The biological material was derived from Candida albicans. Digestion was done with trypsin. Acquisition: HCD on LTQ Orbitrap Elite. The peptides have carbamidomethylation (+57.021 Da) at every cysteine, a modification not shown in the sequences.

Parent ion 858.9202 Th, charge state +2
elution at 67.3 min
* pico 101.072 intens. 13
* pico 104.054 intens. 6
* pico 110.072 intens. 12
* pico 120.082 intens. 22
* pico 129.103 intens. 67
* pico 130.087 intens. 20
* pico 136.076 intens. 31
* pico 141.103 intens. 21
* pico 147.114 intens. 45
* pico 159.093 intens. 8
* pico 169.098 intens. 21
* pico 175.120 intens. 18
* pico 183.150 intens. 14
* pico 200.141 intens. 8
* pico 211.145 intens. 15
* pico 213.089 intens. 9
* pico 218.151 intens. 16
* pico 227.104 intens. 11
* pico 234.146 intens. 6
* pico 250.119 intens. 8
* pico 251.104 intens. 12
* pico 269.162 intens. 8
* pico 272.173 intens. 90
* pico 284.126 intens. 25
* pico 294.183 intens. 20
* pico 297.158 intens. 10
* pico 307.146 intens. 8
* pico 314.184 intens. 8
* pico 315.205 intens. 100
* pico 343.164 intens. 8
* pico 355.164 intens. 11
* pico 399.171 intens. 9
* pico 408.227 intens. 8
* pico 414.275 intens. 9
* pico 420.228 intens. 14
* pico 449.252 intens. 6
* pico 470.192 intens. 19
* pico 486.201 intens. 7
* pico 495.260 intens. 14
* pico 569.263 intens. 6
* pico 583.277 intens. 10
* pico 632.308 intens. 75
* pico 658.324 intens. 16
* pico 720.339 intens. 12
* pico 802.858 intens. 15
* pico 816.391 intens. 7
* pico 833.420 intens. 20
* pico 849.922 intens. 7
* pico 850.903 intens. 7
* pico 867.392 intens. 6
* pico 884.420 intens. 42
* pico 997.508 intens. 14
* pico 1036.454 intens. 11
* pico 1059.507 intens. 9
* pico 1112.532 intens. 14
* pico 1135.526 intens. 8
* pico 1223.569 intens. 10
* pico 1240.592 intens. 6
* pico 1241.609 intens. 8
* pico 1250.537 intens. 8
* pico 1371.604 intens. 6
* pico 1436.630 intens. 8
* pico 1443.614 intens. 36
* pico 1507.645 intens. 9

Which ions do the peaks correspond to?
y1 +K (147.114), y2 +F (294.183), y3 +N (408.227), y4 +S (495.260), y5 +Y (658.324), y7 +PE (884.420), y8 +L (997.508), y9 +D (1112.532), y10 +Q (1240.592), b2 +KA (200.141), b3 +N (314.184), b6 +YQD (720.339), b7 +L (833.420), y1-H2O (129.103), y1-NH3 (130.087), y7-NH3 (867.392), y10-NH3 (1223.569), b3-NH3 (297.158), b7-NH3 (816.391), precursor-H2O++ (849.922), imm Q (101.072), imm F (120.082), imm Y (136.076)

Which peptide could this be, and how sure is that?
KANYQDLPEYSNFK
How sure: 99%
Another precursor seems to contribute: IPADADVDDCTMVPAK (2+, m/z 859.39): b2 (211.145), y2 (218.151), y3 (315.205), y4 (414.275), b6 (583.277), y9 (1036.454), y10 (1135.526), y14 (1507.645)